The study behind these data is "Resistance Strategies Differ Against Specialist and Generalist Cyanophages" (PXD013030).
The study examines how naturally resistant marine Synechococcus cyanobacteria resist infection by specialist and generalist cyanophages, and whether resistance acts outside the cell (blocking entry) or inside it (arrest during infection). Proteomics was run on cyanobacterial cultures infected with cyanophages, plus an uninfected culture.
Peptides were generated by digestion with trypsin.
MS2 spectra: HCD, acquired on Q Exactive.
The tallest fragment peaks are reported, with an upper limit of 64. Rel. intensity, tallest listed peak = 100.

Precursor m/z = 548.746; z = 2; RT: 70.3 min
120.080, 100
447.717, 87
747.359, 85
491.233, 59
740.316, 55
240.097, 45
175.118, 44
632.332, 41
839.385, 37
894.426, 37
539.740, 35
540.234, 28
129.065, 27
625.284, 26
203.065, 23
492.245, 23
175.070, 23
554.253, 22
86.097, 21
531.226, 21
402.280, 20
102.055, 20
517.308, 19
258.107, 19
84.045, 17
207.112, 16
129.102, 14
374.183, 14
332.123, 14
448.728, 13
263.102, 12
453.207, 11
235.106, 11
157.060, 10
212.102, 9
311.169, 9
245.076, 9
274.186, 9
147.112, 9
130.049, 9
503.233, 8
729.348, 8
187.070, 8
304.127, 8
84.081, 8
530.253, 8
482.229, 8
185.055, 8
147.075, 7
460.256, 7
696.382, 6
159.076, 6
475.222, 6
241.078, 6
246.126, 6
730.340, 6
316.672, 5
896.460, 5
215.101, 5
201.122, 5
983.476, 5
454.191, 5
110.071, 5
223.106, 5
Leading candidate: EQVDATYDR, secure, 99%
Modifications: none; Formula: C45H69N13O19; Calculated monoisotopic mass: 1095.4833 Da; Explained intensity: 30%; Bond coverage: 6 of 8; Observed mass: 1095.477 Da
Annotation: y1 at 175.118, y3 at 453.207, y4 at 554.253, y5 at 625.284, y6 at 740.316, y7 at 839.385, b2 at 258.107, y8-H2O++ at 475.222, b2-H2O at 240.097, b2-NH3 at 241.078, b4-H2O at 454.191, a1 at 102.055, prec-H2O++ at 539.740, prec-NH3++ at 540.234, E-H2O immonium at 84.045